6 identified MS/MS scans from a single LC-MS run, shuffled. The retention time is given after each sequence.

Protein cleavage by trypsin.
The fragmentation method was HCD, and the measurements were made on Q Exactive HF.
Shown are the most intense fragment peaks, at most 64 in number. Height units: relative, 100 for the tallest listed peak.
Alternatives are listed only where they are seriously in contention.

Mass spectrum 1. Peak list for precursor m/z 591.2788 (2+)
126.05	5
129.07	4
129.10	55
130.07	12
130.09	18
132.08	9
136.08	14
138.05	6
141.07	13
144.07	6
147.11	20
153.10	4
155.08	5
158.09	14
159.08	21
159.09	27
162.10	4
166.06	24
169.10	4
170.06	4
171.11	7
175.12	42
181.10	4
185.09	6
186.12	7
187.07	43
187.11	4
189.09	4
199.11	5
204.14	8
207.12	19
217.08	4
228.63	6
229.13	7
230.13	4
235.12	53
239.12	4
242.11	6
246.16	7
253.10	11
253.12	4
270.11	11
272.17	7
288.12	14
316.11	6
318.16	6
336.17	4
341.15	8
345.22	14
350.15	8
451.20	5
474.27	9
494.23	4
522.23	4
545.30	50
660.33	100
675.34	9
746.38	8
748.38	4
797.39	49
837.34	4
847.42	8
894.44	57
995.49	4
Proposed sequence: ADTPHDAEVAR
Confidence: near certain
Explained peaks:
y_1-17 158.09
a_2 159.08
VA internal 171.11
y_1 175.12
TP-18 internal 181.10
b_2 187.07
DT-28 internal 189.09
TP internal 199.11
PH-28 internal 207.12
DT internal 217.08
y_2-17 229.13
PH internal 235.12
y_2 246.16
HD internal 253.10
b_3-18 270.11
b_3 288.12
DAE internal 316.11
TPH-18 internal 318.16
TPH internal 336.17
y_3 345.22
PHD internal 350.15
y_4 474.27
a_5 494.23
b_5 522.23
y_5 545.30
y_6 660.33
y_7 797.39
b_8 837.34
y_8 894.44
y_9 995.49
Retention time: 12.1 min

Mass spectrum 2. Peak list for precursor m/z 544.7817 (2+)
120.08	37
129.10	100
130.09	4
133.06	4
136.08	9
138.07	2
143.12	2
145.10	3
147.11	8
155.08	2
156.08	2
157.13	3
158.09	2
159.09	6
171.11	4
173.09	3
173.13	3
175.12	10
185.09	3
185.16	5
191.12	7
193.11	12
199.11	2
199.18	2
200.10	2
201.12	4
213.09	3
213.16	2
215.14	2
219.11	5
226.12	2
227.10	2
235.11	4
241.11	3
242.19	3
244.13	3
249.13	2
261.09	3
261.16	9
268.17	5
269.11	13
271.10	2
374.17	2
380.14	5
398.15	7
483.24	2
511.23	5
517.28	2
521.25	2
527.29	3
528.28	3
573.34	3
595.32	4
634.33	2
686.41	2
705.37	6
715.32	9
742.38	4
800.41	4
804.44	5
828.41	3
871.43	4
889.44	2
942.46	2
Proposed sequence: HMEIFGLKN
Confidence: near certain
Explained peaks:
imm. F 120.08
y_1 133.06
a_2 241.11
y_2-17 244.13
y_2 261.16
b_2 269.11
MEI internal 374.17
b_3-18 380.14
b_3 398.15
a_4 483.24
b_4 511.23
b_6 715.32
a_7 800.41
b_7 828.41
Retention time: 28.2 min

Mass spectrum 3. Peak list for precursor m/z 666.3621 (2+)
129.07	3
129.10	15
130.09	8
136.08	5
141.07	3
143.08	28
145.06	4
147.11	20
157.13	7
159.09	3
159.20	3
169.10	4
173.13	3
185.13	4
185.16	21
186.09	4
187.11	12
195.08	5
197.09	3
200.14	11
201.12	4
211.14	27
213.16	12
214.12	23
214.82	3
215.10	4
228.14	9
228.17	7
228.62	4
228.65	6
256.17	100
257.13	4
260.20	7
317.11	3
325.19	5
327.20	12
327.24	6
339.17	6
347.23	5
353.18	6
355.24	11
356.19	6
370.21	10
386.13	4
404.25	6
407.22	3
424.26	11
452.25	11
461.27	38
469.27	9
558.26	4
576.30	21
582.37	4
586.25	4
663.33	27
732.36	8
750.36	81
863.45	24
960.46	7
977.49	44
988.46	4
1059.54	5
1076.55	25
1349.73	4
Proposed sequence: AAIVNISSN[Deamidated]GGSIK
Confidence: near certain
Explained peaks:
y_1-18 129.10
y_1-17 130.09
b_2 143.08
GS internal 145.06
y_1 147.11
AI-28 internal 157.13
IS-28 internal 173.13
AI internal 185.13
IV-28 internal 185.16
NI-28 internal 200.14
IS internal 201.12
IV internal 213.16
VN internal 214.12
NI internal 228.14
a_3 228.17
b_3 256.17
y_2 260.20
SN[Deamidated]GG internal 317.11
IVN internal 327.20
y_3 347.23
b_4 355.24
y_4 404.25
b_5-17 452.25
y_5 461.27
b_5 469.27
y_6 576.30
b_6 582.37
y_7 663.33
y_8-18 732.36
y_8 750.36
y_9 863.45
y_10-17 960.46
y_10 977.49
y_11-17 1059.54
y_11 1076.55
Retention time: 24.2 min

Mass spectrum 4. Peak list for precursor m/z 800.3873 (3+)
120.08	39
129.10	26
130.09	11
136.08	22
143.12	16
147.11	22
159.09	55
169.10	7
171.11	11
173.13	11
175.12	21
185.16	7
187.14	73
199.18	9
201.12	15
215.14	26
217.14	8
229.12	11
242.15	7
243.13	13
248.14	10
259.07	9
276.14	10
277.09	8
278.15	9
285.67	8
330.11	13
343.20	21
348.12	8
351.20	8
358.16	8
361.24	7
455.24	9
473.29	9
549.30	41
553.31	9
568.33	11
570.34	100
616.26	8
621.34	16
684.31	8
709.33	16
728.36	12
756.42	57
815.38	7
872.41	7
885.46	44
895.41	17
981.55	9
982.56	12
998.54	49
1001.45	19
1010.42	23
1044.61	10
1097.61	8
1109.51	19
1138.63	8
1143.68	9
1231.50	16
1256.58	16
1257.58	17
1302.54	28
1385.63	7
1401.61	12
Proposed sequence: VAFHLC[Carbamidomethyl]SGEN[Deamidated]DAVLEWPALNR
Confidence: very likely
Explained peaks:
imm. F 120.08
a_2 143.12
imm. W 159.09
PA internal 169.10
b_2 171.11
y_1 175.12
LE-28 internal 215.14
LE internal 243.13
y_5^2 285.67
b_4 455.24
y_4 473.29
y_9^2 549.30
y_5-17 553.31
b_5 568.33
y_5 570.34
b_11^2 616.26
b_6 728.36
y_6 756.42
b_8 872.41
y_7 885.46
y_8 998.54
b_9 1001.45
y_9 1097.61
b_11 1231.50
b_12 1302.54
b_13 1401.61
Retention time: 39.7 min

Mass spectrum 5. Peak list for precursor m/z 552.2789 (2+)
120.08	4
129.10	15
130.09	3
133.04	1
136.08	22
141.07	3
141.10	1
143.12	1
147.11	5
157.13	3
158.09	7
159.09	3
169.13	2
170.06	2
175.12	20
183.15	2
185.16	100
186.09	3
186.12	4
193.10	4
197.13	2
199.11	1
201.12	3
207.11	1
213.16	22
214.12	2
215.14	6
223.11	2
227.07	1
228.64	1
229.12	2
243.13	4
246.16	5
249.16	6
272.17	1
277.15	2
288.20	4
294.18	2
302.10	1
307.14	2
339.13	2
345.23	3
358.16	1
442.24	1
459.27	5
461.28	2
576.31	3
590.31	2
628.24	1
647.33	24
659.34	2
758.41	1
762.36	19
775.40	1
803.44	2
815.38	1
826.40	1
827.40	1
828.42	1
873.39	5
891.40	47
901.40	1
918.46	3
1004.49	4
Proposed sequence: VIEN[Deamidated]GMNVAR
Confidence: near certain
Explained peaks:
y_1-17 158.09
y_1 175.12
a_2 185.16
NV-28 internal 186.12
b_2 213.16
NV internal 214.12
IE-28 internal 215.14
IE internal 243.13
y_2 246.16
EN[Deamidated]G internal 302.10
y_3 345.23
IEN[Deamidated] internal 358.16
y_4-17 442.24
y_4 459.27
y_5 590.31
y_6 647.33
y_7 762.36
y_8-18 873.39
y_8 891.40
y_9 1004.49
Retention time: 18.9 min

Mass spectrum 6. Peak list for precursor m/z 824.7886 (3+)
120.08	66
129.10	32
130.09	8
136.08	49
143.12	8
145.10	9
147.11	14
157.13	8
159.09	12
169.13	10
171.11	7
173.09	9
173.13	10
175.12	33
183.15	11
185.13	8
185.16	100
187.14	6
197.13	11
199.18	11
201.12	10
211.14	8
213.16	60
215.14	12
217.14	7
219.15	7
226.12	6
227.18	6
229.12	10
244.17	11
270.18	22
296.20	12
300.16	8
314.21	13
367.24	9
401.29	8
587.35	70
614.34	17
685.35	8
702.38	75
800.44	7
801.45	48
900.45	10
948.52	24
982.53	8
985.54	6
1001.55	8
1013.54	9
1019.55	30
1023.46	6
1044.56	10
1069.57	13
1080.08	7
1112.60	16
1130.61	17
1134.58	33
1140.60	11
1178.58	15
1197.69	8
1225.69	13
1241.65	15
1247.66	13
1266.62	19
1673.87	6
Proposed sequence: VLTASGALRDQIIDAFVN[Deamidated]GELIR
Confidence: near certain
Explained peaks:
imm. F 120.08
TA-28 internal 145.10
AL-28 internal 157.13
TA internal 173.09
y_1 175.12
AL internal 185.13
a_2 185.16
LT-28 internal 187.14
LT-18 internal 197.13
II-28 internal 199.18
ID-28 internal 201.12
b_2 213.16
LT internal 215.14
II internal 227.18
ID internal 229.12
b_3-18 296.20
IDA internal 300.16
b_3 314.21
b_4-18 367.24
y_3 401.29
y_5 587.35
y_6-17 685.35
y_6 702.38
y_7 801.45
y_8 948.52
y_9-18 1001.55
y_9 1019.55
y_19^2 1044.56
y_20^2 1080.08
b_11 1112.60
y_21^2 1130.61
y_10 1134.58
a_12 1197.69
b_12 1225.69
y_11 1247.66
Retention time: 44.3 min